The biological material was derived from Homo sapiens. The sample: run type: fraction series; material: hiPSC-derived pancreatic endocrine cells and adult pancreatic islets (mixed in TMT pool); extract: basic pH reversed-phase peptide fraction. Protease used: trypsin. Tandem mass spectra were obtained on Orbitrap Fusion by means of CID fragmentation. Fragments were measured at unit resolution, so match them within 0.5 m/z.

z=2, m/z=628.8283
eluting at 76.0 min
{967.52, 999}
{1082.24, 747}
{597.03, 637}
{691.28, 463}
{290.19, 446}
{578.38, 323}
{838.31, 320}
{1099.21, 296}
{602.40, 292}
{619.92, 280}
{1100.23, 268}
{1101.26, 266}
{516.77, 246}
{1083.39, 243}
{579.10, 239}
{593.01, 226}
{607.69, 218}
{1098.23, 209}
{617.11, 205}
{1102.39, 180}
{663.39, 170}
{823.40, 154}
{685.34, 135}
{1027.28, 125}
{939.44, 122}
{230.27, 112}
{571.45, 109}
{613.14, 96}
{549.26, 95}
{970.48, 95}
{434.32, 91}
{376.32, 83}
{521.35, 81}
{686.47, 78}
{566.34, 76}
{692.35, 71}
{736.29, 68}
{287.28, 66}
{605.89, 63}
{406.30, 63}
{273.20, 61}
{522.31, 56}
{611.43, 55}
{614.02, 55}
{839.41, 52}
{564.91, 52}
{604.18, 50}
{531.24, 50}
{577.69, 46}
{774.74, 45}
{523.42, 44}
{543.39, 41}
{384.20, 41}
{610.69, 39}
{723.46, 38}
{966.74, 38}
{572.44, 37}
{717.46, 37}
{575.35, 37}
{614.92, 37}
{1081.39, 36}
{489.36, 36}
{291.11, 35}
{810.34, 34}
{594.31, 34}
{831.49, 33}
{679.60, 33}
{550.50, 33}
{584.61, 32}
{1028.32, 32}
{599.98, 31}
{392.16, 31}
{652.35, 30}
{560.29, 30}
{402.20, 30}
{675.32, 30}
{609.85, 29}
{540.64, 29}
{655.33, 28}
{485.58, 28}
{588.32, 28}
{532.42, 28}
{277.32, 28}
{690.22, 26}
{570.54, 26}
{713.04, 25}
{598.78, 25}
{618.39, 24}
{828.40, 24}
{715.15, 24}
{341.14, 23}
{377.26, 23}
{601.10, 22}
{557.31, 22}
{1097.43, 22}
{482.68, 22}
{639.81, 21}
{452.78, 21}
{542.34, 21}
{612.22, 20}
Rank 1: [TMT6plex]-GFSGIFEDR
Match confidence: 99%
Other possibilities: nothing close
Modifications: a TMT 6/10/11-plex tag on the N-terminus
Formula: C54[13C]4H86N13[15N]O17
Error: +1.6 ppm
Cleavages seen: 7 of 8
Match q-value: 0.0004
From protein: Platelet-derived growth factor receptor beta (PDGFRB, P09619)
Residues: 178-186
Observed mass: 1255.642 Da
Fragment matches: 287.28 [b1], 290.19 [y2], 402.20 [y3-NH3], 406.30 [a2], 434.32 [b2], 521.35 [b3], 549.26 [y4-NH3], 560.29 [b4-H2O], 566.34 [y4], 578.38 [b4], 619.92 [precursor-H2O++], 663.39 [a5], 691.28 [b5], 692.35 [b5 M+1], 736.29 [y6], 823.40 [y7], 838.31 [b6], 839.41 [b6 M+1], 967.52 [b7], 970.48 [y8]